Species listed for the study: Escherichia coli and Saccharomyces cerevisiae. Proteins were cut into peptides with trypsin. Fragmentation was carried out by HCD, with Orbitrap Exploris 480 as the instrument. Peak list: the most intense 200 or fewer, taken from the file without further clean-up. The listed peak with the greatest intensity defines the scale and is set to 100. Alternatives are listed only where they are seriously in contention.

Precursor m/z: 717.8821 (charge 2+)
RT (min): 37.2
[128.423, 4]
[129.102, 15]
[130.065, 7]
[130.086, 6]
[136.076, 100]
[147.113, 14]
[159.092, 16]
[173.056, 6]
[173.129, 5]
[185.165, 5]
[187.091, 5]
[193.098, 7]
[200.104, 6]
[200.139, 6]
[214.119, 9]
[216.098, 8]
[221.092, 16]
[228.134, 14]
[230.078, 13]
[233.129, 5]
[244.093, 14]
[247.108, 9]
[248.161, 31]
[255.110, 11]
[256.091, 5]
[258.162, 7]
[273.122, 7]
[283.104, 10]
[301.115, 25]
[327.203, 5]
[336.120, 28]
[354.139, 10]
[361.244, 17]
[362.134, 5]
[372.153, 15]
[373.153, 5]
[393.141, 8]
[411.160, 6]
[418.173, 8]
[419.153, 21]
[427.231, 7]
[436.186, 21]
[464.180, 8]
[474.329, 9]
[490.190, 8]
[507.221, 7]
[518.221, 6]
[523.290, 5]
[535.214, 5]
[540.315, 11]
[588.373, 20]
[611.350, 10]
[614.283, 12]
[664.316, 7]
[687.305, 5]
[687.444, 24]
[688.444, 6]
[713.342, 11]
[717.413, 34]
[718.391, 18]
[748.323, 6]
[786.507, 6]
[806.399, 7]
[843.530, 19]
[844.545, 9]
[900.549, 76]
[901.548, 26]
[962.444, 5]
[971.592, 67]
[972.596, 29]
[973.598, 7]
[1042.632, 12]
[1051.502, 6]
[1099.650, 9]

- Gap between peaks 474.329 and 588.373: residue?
  The distance between the peaks is 114.044, which fits the residue mass of asparagine (N), 114.043.

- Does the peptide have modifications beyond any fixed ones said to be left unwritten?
  Affirmative: deamidation on N3.

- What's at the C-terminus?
  Lysine, K.

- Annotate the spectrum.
  147.113 -> y1, 248.161 -> y2, 361.244 -> y3, 474.329 -> y4, 588.373 -> y5, 687.444 -> y6, 786.507 -> y7, 843.530 -> y8, 900.549 -> y9, 971.592 -> y10, 1042.632 -> y11, 1099.650 -> y12, 221.092 -> b2, 336.120 -> b3, 393.141 -> b4, 464.180 -> b5, 535.214 -> b6, 748.323 -> b9, 129.102 -> y1-18, 130.086 -> y1-17, 193.098 -> a2, 436.186 -> a5, 507.221 -> a6, 173.056 -> internal GN[Deamidated], 200.104 -> internal GAA, 200.139 -> internal NI-28, 214.119 -> internal VN, 228.134 -> internal NI, 230.078 -> internal GN[Deamidated]G, 244.093 -> internal N[Deamidated]GA, 301.115 -> internal GN[Deamidated]GA, 327.203 -> internal VNI, 136.076 -> immonium Y, 688.444 -> y6 13C, 901.548 -> y9 13C, 972.596 -> y10 13C, 973.598 -> y10 13C2

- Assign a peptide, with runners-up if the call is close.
  #1 YGN[Deamidated]GAAGGVVNIITK (confidence 0.99)

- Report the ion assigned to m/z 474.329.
  The peak at m/z 474.329 belongs to y4, i.e. the last 4 residues (IITK), charge 1+.

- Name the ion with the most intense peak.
  The peak at m/z 136.076 is immonium Y: the immonium ion of tyrosine.